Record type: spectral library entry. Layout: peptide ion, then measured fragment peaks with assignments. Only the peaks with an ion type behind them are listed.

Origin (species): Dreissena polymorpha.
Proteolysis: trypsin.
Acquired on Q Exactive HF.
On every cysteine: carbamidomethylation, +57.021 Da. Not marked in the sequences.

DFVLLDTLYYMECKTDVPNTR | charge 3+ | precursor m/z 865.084
mass=185.164;height=68 (internal VL-CO),
mass=213.160;height=59 (internal VL),
mass=215.138;height=73 (internal TL),
mass=235.108;height=900 (a2),
mass=263.103;height=1000 (b2),
mass=312.153;height=87 (internal DVP),
mass=330.166;height=102 (internal LDT),
mass=362.172;height=573 (b3),
mass=487.263;height=623 (y4),
mass=586.331;height=452 (y5),
mass=701.355;height=190 (y6),
mass=802.405;height=208 (y7),
mass=930.503;height=71 (y8),
mass=1090.526;height=96 (y9),
mass=1219.567;height=85 (y10),
mass=1350.616;height=227 (y11),
mass=1513.671;height=257 (y12),
mass=1676.748;height=79 (y13)
Confidence in the match: almost certain, 99%

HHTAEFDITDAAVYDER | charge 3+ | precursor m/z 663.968
mass=158.092;height=125 (y1-NH3),
mass=175.119;height=388 (y1),
mass=217.081;height=174 (internal TD),
mass=275.125;height=365 (b2),
mass=304.161;height=1000 (y2),
mass=419.675;height=413 (b7^2),
mass=517.737;height=139 (b9-H2O^2),
mass=576.255;height=257 (b5),
mass=582.251;height=490 (y4),
mass=584.255;height=131 (b10^2),
mass=681.323;height=382 (y5),
mass=723.316;height=76 (b6),
mass=752.357;height=438 (y6),
mass=820.341;height=74 (b7-H2O),
mass=823.397;height=383 (y7),
mass=838.347;height=905 (b7),
mass=938.422;height=333 (y8),
mass=951.431;height=198 (b8),
mass=1039.467;height=260 (y9)
Confidence in the match: almost certain, 99%

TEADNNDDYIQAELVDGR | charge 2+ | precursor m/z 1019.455
mass=175.119;height=119 (y1),
mass=203.102;height=284 (a2),
mass=230.077;height=95 (internal DN),
mass=231.097;height=483 (b2),
mass=232.140;height=1000 (y2),
mass=242.149;height=101 (internal IQ),
mass=347.168;height=587 (y3),
mass=446.237;height=306 (y4),
mass=459.146;height=56 (internal DNND),
mass=559.323;height=433 (y5),
mass=688.363;height=301 (y6),
mass=759.399;height=622 (y7),
mass=869.455;height=194 (y8-H2O),
mass=870.436;height=256 (y8-NH3),
mass=875.310;height=84 (b8),
mass=887.460;height=861 (y8),
mass=1000.544;height=654 (y9),
mass=1163.606;height=447 (y10),
mass=1278.634;height=372 (y11),
mass=1393.665;height=357 (y12),
mass=1507.712;height=247 (y13),
mass=1621.741;height=128 (y14),
mass=1622.734;height=139 (y14 isotope),
mass=1736.763;height=123 (y15),
mass=1807.808;height=92 (y16)
Confidence in the match: almost certain, 99%

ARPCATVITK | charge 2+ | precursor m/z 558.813
mass=84.081;height=408 (imm(K-NH3)),
mass=86.097;height=775 (imm(L/I)),
mass=101.107;height=42 (imm(K)),
mass=129.102;height=568 (y1-H2O),
mass=130.086;height=411 (y1-NH3),
mass=147.113;height=613 (y1),
mass=211.119;height=299 (b2-NH3),
mass=215.138;height=75 (internal IT),
mass=228.145;height=166 (b2),
mass=230.149;height=207 (y2-H2O),
mass=248.160;height=771 (y2),
mass=320.156;height=211 (b6-H2O^2),
mass=329.160;height=212 (b6^2),
mass=361.246;height=144 (y3),
mass=369.689;height=112 (b7-H2O^2),
mass=378.695;height=75 (b7^2),
mass=445.245;height=97 (y8^2),
mass=485.758;height=42 (b9^2),
mass=556.265;height=72 (b5),
mass=639.304;height=166 (b6-H2O),
mass=657.313;height=342 (b6),
mass=728.387;height=487 (a7),
mass=756.382;height=1000 (b7),
mass=841.471;height=627 (a8),
mass=869.467;height=582 (b8),
mass=889.483;height=118 (y8),
mass=970.513;height=168 (b9)
Confidence in the match: almost certain, 99%

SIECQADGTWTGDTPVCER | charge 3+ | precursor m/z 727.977
mass=159.092;height=611 (imm(W)),
mass=173.128;height=724 (a2),
mass=175.119;height=200 (y1),
mass=201.124;height=266 (b2),
mass=272.069;height=162 (internal EC-H2O),
mass=274.103;height=91 (internal DGT),
mass=289.096;height=200 (internal CQ),
mass=290.080;height=104 (internal EC),
mass=330.165;height=87 (b3),
mass=330.659;height=141 (y5^2),
mass=464.190;height=164 (y3),
mass=563.262;height=144 (y4),
mass=643.288;height=95 (y5-NH3),
mass=660.313;height=1000 (y5),
mass=761.362;height=575 (y6),
mass=876.394;height=168 (y7),
mass=915.401;height=137 (y8-H2O),
mass=933.409;height=600 (y8),
mass=1016.450;height=97 (y9-H2O),
mass=1034.457;height=356 (y9)
Confidence in the match: almost certain, 99%

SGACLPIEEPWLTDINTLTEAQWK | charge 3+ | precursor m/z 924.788
mass=211.142;height=272 (internal LP),
mass=216.098;height=347 (b3),
mass=333.192;height=616 (y2),
mass=340.189;height=367 (internal PIE),
mass=376.128;height=583 (b4),
mass=397.222;height=235 (internal PWL),
mass=443.239;height=218 (y3-H2O),
mass=444.222;height=180 (y3-NH3),
mass=469.230;height=910 (internal PIEE),
mass=489.213;height=692 (b5),
mass=532.288;height=672 (y4),
mass=566.287;height=182 (internal PIEEP),
mass=613.299;height=386 (internal PWLTD),
mass=661.333;height=290 (y5),
mass=699.350;height=187 (b7),
mass=752.362;height=221 (internal PIEEPW),
mass=762.378;height=1000 (y6),
mass=828.395;height=191 (b8),
mass=875.460;height=498 (y7),
mass=957.444;height=446 (b9),
mass=976.514;height=520 (y8),
mass=1073.533;height=263 (y9-NH3),
mass=1090.553;height=906 (y9),
mass=1203.638;height=249 (y10),
mass=1240.568;height=240 (b11),
mass=1318.665;height=347 (y11),
mass=1419.714;height=477 (y12)
Confidence in the match: almost certain, 99%